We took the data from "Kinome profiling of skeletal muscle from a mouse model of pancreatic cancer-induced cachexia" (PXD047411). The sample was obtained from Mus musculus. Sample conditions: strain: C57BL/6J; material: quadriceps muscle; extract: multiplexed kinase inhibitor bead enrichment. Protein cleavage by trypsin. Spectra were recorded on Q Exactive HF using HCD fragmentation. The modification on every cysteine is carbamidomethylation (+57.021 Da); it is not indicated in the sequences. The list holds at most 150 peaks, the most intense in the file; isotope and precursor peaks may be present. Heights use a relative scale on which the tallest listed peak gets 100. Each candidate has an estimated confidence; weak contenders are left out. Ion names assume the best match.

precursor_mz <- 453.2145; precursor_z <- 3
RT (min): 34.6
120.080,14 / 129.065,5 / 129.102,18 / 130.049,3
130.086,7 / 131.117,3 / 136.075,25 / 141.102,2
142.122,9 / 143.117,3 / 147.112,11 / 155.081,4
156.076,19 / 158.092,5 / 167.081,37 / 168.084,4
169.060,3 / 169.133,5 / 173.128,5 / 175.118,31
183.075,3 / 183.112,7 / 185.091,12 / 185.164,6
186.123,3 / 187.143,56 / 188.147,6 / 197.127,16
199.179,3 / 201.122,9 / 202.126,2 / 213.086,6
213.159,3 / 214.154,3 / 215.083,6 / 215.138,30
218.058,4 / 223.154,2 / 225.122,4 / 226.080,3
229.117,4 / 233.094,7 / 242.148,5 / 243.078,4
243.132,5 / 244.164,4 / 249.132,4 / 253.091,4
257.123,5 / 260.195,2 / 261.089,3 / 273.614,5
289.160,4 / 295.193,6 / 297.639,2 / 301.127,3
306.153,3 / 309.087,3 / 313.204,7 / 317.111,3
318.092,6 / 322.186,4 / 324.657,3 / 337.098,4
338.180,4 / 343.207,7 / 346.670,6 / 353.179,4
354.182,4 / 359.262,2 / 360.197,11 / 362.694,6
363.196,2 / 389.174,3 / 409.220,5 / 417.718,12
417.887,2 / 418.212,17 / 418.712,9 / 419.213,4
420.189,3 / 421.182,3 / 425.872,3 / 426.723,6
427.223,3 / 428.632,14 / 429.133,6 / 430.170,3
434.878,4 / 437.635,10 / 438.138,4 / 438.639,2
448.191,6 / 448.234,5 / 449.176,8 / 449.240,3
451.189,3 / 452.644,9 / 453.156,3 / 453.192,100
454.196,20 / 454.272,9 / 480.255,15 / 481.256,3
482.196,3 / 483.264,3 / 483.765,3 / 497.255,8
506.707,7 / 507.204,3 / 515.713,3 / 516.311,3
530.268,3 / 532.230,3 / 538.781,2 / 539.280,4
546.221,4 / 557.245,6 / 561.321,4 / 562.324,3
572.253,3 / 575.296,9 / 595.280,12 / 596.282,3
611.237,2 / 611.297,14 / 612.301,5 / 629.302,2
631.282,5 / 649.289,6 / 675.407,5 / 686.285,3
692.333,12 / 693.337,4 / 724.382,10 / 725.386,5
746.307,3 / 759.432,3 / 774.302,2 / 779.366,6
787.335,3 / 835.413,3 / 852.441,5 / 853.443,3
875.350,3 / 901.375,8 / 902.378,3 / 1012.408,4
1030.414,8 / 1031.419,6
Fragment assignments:
- y2(2+), 129.065
- immonium Y, 136.075
- y1, 156.076
- a2, 187.143
- a2 isotope, 188.147
- b2-18, 197.127
- b2, 215.138
- y2, 257.123
- y3, 420.189
- internal-EHY, 430.170
- y7(2+), 451.189
- internal-NTEH, 482.196
- y8-18(2+), 506.707
- y8-18(2+) isotope, 507.204
- y8(2+), 515.713
- y4, 557.245
- y9(2+), 572.253
- y5, 686.285
- y6, 787.335
- y7, 901.375
- y7 isotope, 902.378
- y8-18, 1012.408
- y8, 1030.414
- y8 isotope, 1031.419
Best candidate: ITIENTEHYTH [0.99]
Chemical formula: C59H88N16O21 | Precursor mass error: -6.9 ppm | Share of listed intensity explained: 22% | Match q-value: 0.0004 | Protein match: Titin (Ttn, A2ASS6) | Location: 32464-32474 | Measured neutral mass: 1356.622 Da | Peptide ends: one end was not made by the enzyme | Order not shown by the fragments: I1-T2